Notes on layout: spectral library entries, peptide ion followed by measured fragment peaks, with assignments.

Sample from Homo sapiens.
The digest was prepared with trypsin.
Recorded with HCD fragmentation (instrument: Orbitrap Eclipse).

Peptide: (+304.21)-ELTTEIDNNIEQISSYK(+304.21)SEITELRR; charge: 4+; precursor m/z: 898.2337
112.067 95
118.209 89
118.270 94
124.806 101
124.824 86
124.861 85
124.873 90
124.916 90
139.913 86
139.983 90
140.074 106
148.517 86
148.593 113
148.603 104
158.023 113
158.028 90
168.385 94
175.118 185 y1
179.795 95
179.800 86
181.609 999
181.616 145
192.411 120
192.563 85
206.396 110
221.964 99
239.363 96
357.210 160
394.241 131 y6^2
430.736 185
444.302 102 y3
659.327 91
667.841 194
709.388 87
731.420 138 b4-H2O
749.433 124 b4
828.780 88 y18^3
829.115 202 y18^3 M+1
856.968 88
865.435 111
865.769 264
878.476 592 b5
886.993 145 y12^2
889.966 102
893.982 159 precursor-NH3^4
894.227 242 precursor-NH3^4 M+1
991.558 139 b6
1007.564 140 y14^2
1063.081 89 y15-H2O^2
1072.083 408 y15^2
1106.585 146 b7
1128.622 153 y16^2
1139.601 143
1140.251 92
1143.929 229
1155.621 104
1242.666 124 y18^2
1265.193 104
1391.250 91
1522.792 122
1578.832 100 y24^2
1632.329 89
1714.548 86
1737.345 88
Reliability: 0.99

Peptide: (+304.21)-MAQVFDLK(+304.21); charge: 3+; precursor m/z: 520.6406
110.071 73
112.031 68
112.033 103
112.037 67
112.080 79
112.083 95
112.092 75
118.169 98
118.177 70
118.220 77
118.223 93
120.080 576 imm(F)
124.823 70
124.827 74
124.831 74
124.882 119
124.903 76
136.075 105
139.940 87
139.944 68
140.004 94
140.008 73
148.546 71
148.551 67
148.617 93
148.622 69
148.645 85
148.676 66
157.978 65
158.050 91
168.410 71
168.416 73
179.735 68
179.774 68
179.824 75
179.956 68
181.609 999
181.616 122
192.436 70
192.445 115
206.426 69
206.436 84
222.059 75
239.412 72
258.784 66
263.102 84
305.212 88 whole tag
430.750 132
433.271 168
451.318 279 y1
480.281 99
492.308 129
507.289 134 b2
522.319 128
524.317 77
532.304 101
550.314 444
564.402 170 y2
604.361 86
635.348 272 b3
635.401 126
663.397 317
679.427 96 y3
734.417 75 b4
Reliability: 0.98